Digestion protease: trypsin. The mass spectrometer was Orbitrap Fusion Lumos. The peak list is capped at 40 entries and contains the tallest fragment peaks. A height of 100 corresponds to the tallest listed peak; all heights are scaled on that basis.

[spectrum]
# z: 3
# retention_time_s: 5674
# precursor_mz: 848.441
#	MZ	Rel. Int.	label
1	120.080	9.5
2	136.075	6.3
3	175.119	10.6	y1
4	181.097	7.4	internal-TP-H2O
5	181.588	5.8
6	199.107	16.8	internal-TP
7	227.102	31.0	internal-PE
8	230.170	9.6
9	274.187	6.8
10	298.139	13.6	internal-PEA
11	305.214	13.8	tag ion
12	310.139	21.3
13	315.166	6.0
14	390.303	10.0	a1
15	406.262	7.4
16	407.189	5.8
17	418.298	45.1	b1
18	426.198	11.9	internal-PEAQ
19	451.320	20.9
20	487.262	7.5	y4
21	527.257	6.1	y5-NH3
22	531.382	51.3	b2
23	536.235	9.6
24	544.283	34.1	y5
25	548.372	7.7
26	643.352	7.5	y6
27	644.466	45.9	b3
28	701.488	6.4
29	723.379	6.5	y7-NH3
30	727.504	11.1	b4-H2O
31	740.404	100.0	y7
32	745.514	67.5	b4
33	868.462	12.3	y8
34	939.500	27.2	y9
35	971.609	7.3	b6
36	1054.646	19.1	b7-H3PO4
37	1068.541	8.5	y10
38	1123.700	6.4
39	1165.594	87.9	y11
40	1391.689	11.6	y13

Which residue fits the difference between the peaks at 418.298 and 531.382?
The gap is 113.084, which matches leucine or isoleucine (L/I), residue mass 113.084.

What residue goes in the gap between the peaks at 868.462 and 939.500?
The peaks are 71.038 apart, matching alanine (A) with residue mass 71.037.

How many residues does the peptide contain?
It contains 20 residues.

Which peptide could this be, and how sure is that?
(tmtpro)-LIITPET(ph)PEPEAQPVGPQSR
Certainty: secure

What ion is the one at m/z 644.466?
Ion b3 is the peak at m/z 644.466: the first 3 residues (LII), charge 1+.